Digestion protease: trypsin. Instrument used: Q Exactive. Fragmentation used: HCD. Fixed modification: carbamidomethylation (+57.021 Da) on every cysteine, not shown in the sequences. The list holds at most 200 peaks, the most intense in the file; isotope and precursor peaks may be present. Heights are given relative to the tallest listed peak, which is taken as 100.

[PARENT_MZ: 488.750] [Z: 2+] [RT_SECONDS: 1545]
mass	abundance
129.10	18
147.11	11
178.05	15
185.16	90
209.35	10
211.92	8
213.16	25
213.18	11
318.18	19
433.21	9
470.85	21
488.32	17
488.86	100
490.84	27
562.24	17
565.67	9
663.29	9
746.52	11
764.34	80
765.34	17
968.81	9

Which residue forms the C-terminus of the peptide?
Residue: lysine (K).

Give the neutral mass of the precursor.
Computed: 975.485 Da. Method: (m/z − 1.00728) × 2.

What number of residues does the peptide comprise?
The peptide has 9 residues.

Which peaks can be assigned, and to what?
- 147.11: y1 +K
- 318.18: y3 +GN
- 433.21: y4 +D
- 562.24: y5 +E
- 663.29: y6 +T
- 764.34: y7 +T
- 213.16: b2 +LV
- 129.10: y1-H2O
- 185.16: a2
- 765.34: y7 isotope

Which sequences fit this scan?
LVTTEDGNK, 99%

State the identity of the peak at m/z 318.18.
The peak at m/z 318.18 is assigned to y3, which represents the last 3 residues (GNK), charge 1+.

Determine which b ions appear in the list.
b2.

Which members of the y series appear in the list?
y1, y3, y4, y5, y6 and y7.

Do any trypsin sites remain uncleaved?
No missed sites.